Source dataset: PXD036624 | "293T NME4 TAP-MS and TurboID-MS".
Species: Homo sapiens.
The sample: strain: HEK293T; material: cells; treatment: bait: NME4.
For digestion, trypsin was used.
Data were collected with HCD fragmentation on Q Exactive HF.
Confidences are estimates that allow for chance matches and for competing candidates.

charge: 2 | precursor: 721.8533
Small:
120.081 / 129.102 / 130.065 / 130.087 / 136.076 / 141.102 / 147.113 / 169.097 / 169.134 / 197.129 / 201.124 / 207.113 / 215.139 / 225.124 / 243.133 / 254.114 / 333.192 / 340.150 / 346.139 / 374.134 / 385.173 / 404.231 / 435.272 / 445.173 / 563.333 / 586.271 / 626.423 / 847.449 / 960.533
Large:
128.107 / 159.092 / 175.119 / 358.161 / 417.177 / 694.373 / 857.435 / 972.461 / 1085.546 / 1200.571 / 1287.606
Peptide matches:
- [Acetyl]-LSDLDYMQFIR - 85%
Precursor error: +0.6 ppm
Explained intensity: 62%
Protein: Small ribosomal subunit protein uS9m (MRPS9, P82933)
Position in protein: 213-223
Taxon: Homo sapiens
Observed mass: 1441.692 Da
Order not fixed by the main ion series: F9-I10
Assignments:
m/z 128.107: a1
m/z 972.461: y7
m/z 857.435: y6
m/z 1200.571: y9
m/z 358.161: b3
m/z 175.119: y1
m/z 1085.546: y8
m/z 1287.606: y10
m/z 694.373: y5
m/z 340.150: b3-H2O
m/z 215.139: a2
m/z 136.076: Imm-Y
m/z 225.124: b2-H2O
m/z 563.333: y4
m/z 243.133: b2
m/z 435.272: y3
m/z 120.081: Imm-F
m/z 586.271: b5